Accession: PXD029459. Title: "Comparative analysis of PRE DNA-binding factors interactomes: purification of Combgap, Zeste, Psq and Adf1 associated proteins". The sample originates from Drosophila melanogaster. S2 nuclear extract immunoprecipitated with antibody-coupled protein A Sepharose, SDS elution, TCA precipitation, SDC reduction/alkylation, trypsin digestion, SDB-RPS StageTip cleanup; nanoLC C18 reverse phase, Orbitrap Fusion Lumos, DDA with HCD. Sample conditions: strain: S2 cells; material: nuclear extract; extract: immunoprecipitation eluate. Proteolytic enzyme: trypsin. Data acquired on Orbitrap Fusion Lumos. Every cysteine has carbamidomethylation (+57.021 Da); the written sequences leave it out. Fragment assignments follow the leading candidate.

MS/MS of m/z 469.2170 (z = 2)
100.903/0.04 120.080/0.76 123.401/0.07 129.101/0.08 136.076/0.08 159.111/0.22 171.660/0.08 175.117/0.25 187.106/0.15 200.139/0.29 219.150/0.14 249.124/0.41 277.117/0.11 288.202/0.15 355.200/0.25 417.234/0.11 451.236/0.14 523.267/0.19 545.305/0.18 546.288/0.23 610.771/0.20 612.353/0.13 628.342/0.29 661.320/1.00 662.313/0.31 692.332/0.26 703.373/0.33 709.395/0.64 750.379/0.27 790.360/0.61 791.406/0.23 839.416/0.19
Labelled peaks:
- y5, 661.32
- Imm-F, 120.08
- y6, 790.36
- a2, 249.12
- y1, 175.12
- y4, 546.29
- y2, 288.20
- b2, 277.12
Proposed peptide: FEDEELR
How sure: 0.98
Backbone bonds with an ion: 5 of 6; Protein match: DNA-directed RNA polymerase II subunit Rpb4 (Polr2D, Q9VEA5); Position in protein: 119-125; Protein's organism: Drosophila melanogaster; Residues whose order the peaks leave open: none